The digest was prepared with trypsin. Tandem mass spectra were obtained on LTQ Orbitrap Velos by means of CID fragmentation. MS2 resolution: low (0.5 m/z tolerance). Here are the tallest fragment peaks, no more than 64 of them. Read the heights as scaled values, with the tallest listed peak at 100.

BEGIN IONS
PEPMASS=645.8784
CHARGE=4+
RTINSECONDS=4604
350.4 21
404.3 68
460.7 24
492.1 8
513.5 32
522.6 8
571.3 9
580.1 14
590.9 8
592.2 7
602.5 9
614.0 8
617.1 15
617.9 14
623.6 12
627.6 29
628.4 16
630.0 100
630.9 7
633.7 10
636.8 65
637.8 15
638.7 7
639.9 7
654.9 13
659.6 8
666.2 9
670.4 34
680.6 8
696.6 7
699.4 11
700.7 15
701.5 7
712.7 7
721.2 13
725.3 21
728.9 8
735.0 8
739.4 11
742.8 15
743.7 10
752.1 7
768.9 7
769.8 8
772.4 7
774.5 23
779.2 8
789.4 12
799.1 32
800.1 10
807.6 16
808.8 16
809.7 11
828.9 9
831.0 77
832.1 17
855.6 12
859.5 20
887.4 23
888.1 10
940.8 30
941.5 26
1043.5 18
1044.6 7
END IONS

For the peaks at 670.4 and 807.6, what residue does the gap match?
The residue mass of histidine (H) is 137.1, which matches the gap of 137.2.

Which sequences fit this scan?
(tmt)-IVVEHIIM(ox)K(tmt)PSC(nem)PLFVR - high

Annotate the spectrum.
y11 2+	831.0
b5 2+ or y3-NH3	404.3
b4	670.4
a3 or b9 3+	513.5
b6 2+	460.7
y12 2+	887.4
y10 2+	774.5
y6	859.5
y8	1043.5
b5	807.6
y9 2+	700.7
y8 2+	522.6
b8 2+	590.9
y12 3+	592.2
y8 isotope	1044.6